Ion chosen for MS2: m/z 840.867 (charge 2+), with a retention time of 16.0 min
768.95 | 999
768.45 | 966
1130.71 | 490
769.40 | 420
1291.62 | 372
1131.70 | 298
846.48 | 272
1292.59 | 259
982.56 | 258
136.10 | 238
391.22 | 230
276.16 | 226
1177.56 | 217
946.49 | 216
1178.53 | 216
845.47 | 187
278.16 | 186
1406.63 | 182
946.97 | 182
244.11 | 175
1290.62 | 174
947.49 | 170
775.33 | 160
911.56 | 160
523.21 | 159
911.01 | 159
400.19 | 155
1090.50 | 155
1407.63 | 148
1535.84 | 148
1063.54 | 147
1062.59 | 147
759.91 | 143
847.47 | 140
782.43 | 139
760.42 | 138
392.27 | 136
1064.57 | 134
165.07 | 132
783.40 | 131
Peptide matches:
* FQDLDGC[+57.0215]PDSVADNK (prob. 0.90)
Molecular formula: C69H105N19O28S | Calculated monoisotopic mass: 1679.7097 Da | Cleavages seen: 5 of 14 | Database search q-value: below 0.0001 | Taxon: Nitrosopumilus maritimus | Precursor neutral mass: 1679.719 Da
Fragment assignments:
845.47: y8
1062.59: y10
1177.56: y11
1290.62: y12
276.16: b2
391.22: b3
244.11: y2-NH3

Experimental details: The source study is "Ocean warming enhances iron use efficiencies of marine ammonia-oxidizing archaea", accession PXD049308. This one is from Nitrosopumilus maritimus SCM1. Sample details: strain: SCM1; material: whole cells; medium: trace metal clean medium with 1 mM ammonia. Cleavage enzyme: trypsin. MS/MS acquired on Orbitrap Fusion. Fragment tolerance: 0.5 m/z.